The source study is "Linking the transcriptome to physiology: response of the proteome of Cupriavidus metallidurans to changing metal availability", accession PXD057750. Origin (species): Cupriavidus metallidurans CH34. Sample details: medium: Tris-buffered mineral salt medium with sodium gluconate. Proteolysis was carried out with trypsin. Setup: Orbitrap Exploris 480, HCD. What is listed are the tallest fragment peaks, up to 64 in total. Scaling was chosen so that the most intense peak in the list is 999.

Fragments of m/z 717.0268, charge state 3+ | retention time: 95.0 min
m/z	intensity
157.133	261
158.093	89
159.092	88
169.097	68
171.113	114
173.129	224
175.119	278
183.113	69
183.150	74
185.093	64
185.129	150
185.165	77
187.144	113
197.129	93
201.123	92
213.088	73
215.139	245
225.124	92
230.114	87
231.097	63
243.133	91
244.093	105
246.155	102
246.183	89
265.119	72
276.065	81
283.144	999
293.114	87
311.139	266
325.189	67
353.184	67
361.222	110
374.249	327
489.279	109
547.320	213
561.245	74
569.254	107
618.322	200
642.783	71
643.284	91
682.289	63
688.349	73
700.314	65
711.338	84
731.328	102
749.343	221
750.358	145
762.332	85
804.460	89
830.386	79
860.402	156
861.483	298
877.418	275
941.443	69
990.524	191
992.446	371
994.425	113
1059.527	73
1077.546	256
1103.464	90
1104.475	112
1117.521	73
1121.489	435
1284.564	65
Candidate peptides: {"ELGATDAATEISEGSGLSVSVR": "90%"}
Monoisotopic mass: 2148.0546 Da
Intensity explained: 25%
Backbone bonds with an ion: 9 of 21
Protein match: Peptidase required for the maturation and secretion of the antibiotic peptide MccB17 (pmbA, Q1LK79)
Observed mass: 2148.059 Da
Explained peaks:
175.119: y1
361.222: y3
547.320: y5
804.460: y8
861.483: y9
990.524: y10
1077.546: y11
243.133: b2
830.386: b9
158.093: y1-NH3
1059.527: y11-H2O
225.124: b2-H2O
353.184: b4-H2O
569.254: b6-H2O
215.139: a2
230.114: int. GAT